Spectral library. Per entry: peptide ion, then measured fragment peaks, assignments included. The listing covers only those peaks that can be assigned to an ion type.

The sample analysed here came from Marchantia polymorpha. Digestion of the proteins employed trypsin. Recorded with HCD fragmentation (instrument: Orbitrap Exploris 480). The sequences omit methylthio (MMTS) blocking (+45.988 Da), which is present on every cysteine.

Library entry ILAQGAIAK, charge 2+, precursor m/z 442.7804
129.102 : 8 (y1-H2O)
130.086 : 4 (y1-NH3)
147.113 : 10 (y1)
157.133 : 6 (internal LA-CO)
185.128 : 6 (internal LA)
199.180 : 93 (a2)
200.103 : 8 (internal AQ)
200.139 : 2 (y2-H2O)
218.150 : 16 (y2)
227.175 : 31 (b2)
242.150 : 9 (internal GAI)
257.124 : 16 (internal AQG)
298.212 : 2 (b3)
313.187 : 12 (internal LAQ)
328.161 : 23 (internal AQGA)
331.234 : 14 (y3)
370.208 : 5 (internal LAQG)
402.270 : 4 (y4)
459.292 : 26 (y5)
570.323 : 12 (y6-NH3)
587.350 : 17 (y6)
641.360 : 2 (y7-NH3)
658.387 : 100 (y7)
771.471 : 34 (y8)
Confidence: almost certain

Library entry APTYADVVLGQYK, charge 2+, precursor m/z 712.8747
129.102 : 33 (y1-H2O)
130.086 : 23 (y1-NH3)
136.076 : 96 (imm(Y))
141.102 : 76 (a2)
147.113 : 31 (y1)
169.097 : 95 (b2)
171.113 : 32 (internal LG)
181.097 : 21 (internal PT-H2O)
199.107 : 44 (internal PT)
237.123 : 36 (internal TY-CO)
252.134 : 33 (b3-H2O)
265.118 : 14 (internal TY)
270.144 : 50 (b3)
299.171 : 15 (internal LGQ)
310.176 : 32 (y2)
344.160 : 15 (internal PTY-H2O)
362.170 : 19 (internal PTY)
385.207 : 17 (internal ADVV)
405.213 : 23 (a4)
433.207 : 27 (b4)
438.235 : 15 (y3)
495.255 : 75 (y4)
548.230 : 22 (internal PTYAD)
608.339 : 75 (y5)
677.356 : 20 (y12++)
707.408 : 56 (y6)
806.474 : 43 (y7)
921.503 : 75 (y8)
992.539 : 100 (y9)
1155.601 : 70 (y10)
1256.648 : 68 (y11)
Confidence: almost certain

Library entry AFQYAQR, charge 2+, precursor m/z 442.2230
120.081 : 100 (imm(F))
136.075 : 7 (imm(Y))
158.092 : 2 (y1-NH3)
175.119 : 21 (y1)
191.118 : 62 (a2)
200.102 : 4 (internal AQ)
219.112 : 13 (b2)
264.133 : 3 (internal QY-CO)
276.134 : 6 (internal FQ)
286.150 : 8 (y2-NH3)
292.128 : 2 (internal QY)
303.177 : 8 (y2)
347.171 : 3 (b3)
357.187 : 6 (y3-NH3)
363.165 : 4 (internal QYA)
374.214 : 24 (y3)
520.248 : 3 (y4-NH3)
537.277 : 55 (y4)
648.309 : 23 (y5-NH3)
665.335 : 55 (y5)
812.402 : 2 (y6)
Confidence: almost certain

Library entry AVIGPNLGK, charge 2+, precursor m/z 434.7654
129.102 : 6 (y1-H2O)
143.118 : 100 (a2)
147.113 : 5 (y1)
171.112 : 43 (b2)
204.134 : 6 (y2)
212.103 : 9 (internal PN)
264.661 : 6 (y5++)
269.124 : 9 (internal GPN)
317.217 : 13 (y3)
325.186 : 5 (internal PNL)
382.207 : 13 (internal IGPN)
431.260 : 4 (y4)
511.287 : 4 (y5-NH3)
528.312 : 25 (y5)
568.306 : 4 (y6-NH3)
585.334 : 67 (y6)
698.418 : 48 (y7)
Confidence: almost certain